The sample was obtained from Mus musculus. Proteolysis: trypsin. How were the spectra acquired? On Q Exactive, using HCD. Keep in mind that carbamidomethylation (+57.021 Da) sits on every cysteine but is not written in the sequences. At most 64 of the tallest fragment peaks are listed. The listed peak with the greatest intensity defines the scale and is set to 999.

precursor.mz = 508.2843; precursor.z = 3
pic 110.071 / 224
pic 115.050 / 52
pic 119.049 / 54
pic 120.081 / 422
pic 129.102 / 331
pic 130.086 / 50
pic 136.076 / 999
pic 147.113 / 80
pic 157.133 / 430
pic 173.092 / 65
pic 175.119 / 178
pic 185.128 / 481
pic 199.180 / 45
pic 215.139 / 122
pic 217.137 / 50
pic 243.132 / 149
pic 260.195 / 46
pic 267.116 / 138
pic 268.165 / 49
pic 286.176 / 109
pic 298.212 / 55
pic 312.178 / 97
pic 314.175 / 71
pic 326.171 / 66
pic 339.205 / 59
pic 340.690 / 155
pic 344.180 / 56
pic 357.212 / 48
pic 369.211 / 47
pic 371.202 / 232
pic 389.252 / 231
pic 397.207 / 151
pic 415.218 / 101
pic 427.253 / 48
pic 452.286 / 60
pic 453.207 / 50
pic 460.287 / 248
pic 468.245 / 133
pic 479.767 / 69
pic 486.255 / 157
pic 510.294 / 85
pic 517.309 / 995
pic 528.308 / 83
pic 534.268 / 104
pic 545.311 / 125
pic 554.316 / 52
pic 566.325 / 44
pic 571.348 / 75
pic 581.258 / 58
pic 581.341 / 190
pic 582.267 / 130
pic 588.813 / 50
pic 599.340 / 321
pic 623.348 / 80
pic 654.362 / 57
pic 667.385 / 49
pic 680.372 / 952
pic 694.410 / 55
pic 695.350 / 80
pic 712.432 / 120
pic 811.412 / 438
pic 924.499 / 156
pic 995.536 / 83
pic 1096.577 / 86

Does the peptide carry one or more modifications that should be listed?
Reportable modification: yes; a diglycine remnant of ubiquitin on K12.

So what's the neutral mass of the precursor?
Subtract 1.00728 from the m/z and multiply the result by 3: 1521.831 Da.

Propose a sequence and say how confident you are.
LALETALMYGAK[GG]K - highly likely

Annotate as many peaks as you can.
y1+ +K at 147.113, y2+ +K[GG] at 389.252, y3+ +A at 460.287, y4+ +G at 517.309, y5+ +Y at 680.372, y5++ at 340.690, y6+ +M at 811.412, y7+ +L at 924.499, y8+ +A at 995.536, y9+ +T at 1096.577, b2+ +LA at 185.128, b3+ +L at 298.212, b4+ +E at 427.253, b5+ +T at 528.308, b6+ +A at 599.340, y1-H2O+ at 129.102, y1-NH3+ at 130.086, b5-H2O+ at 510.294, b7-H2O+ at 694.410, a2+ at 157.133, a6+ at 571.348, TA internal at 173.092, LE-CO internal at 215.139, LE internal at 243.132, TAL-H2O internal at 268.165, TAL internal at 286.176, LET-H2O internal at 326.171, LET internal at 344.180, GAK[GG] internal at 371.202, ALET internal at 415.218, YGAK[GG] internal at 534.268, immonium Y at 136.076